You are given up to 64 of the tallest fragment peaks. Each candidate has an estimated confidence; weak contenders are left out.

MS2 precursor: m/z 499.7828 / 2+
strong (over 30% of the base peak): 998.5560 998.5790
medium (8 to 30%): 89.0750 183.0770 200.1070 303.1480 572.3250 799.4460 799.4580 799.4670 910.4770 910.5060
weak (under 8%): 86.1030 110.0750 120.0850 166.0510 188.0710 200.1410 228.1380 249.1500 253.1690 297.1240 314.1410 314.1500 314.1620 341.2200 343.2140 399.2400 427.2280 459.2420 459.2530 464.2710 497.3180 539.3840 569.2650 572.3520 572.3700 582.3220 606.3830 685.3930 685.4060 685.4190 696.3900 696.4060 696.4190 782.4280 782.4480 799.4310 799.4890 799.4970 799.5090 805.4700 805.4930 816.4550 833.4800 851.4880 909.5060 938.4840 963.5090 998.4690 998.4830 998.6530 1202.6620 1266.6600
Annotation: b2-NH3 = 183.0770, b2 = 200.1070, b3-NH3 = 297.1240, y2 = 303.1480, b3 = 314.1500, internal NLI = 341.2200, y5 2+ = 343.2140, a4 = 399.2400, b4 = 427.2280, y3 = 459.2420, y7 2+ = 464.2710, y4 = 572.3250, y5 = 685.4190, b6 = 696.4190, y6-NH3 = 782.4280, y6 = 799.4580, b7-NH3 = 816.4550, b7 = 833.4800, y7-NH3 = 910.4770, precursor = 998.5560
Leading candidate: AQNLIRHF (confidence 99%)
Share of listed intensity explained: 49%
Bonds covered: 7 of 7
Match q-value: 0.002

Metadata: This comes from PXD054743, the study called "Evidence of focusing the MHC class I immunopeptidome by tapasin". The sample was obtained from Homo sapiens. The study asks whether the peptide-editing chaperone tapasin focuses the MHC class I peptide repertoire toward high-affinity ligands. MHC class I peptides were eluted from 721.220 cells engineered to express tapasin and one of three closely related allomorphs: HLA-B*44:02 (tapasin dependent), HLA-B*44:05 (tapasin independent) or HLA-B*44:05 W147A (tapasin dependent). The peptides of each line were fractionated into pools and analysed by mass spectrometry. Conditions of this sample: strain: LCL 721.220; material: B-lymphoblast cell line; genotype: HLA-B*44:02 with tapasin; extract: MHC class I immunoaffinity purified peptides, acid eluted; fraction: 8. The samples were not digested with a protease. Spectrometer: TripleTOF 5600.